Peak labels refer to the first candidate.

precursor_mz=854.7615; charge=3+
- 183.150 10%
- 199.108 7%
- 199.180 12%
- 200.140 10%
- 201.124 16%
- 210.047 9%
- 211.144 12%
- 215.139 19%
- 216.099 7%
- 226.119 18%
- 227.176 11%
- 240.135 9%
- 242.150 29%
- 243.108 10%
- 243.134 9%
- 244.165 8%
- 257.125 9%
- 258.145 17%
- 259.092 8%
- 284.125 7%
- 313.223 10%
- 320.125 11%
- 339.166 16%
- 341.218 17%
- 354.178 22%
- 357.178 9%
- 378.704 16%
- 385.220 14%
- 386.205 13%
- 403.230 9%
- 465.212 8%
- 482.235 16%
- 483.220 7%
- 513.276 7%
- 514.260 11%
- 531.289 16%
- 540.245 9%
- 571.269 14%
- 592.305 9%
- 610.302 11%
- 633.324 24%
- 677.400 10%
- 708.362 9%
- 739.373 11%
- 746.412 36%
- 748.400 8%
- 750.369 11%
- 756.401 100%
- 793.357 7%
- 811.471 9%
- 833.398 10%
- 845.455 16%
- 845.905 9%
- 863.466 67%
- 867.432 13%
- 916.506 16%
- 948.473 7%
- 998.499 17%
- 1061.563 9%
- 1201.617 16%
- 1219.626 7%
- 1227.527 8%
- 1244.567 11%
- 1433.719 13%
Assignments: 183.150 -> a2+, 199.108 -> int PT, 201.124 -> int TV, 211.144 -> b2+, 226.119 -> int QP, 243.108 -> int NQ, 257.125 -> int QQ, 258.145 -> y2-NH3+, 284.125 -> int GEP, 354.178 -> int QPQ, 357.178 -> int PTGT, 378.704 -> y6++, 385.220 -> y3-H2O+, 386.205 -> y3-NH3+, 403.230 -> y3+, 482.235 -> int QPQQ, 483.220 -> int PAQGE, 513.276 -> y4-H2O+, 514.260 -> y4-NH3+, 531.289 -> y4+, 571.269 -> int PTGTVD, 677.400 -> b7+, 739.373 -> y6-NH3+, 756.401 -> y6+, 845.455 -> b9-H2O+, 863.466 -> b9+, 867.432 -> y7-NH3+, 998.499 -> y8+, 1061.563 -> b11+, 1201.617 -> b13-H2O+, 1219.626 -> b13+, 1244.567 -> y10+, 1433.719 -> b15+
Best candidate: LPIGPAQGEPTGTVDMNQPQQQQK
Certainty: strong
Modified residues: none; Formula: C108H176N32O38S; Theoretical neutral mass: 2561.2544 Da; Mass error: +3.2 ppm; Bonds covered: 11 of 23; Measured neutral mass: 2561.263 Da; Stretches of unproven order: L1-P2, I3-Q7, G8-E9, P10-T11, G12-T13, N17-Q18, P19-Q20, Q22-K24

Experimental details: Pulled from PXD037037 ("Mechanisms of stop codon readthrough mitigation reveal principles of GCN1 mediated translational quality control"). Organisms in this study: Caenorhabditis elegans and Homo sapiens. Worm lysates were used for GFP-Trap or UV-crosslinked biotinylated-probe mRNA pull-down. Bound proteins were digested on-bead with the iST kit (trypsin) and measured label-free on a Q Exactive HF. For digestion, trypsin was used. MS instrument: Q Exactive HF | fragmentation: HCD.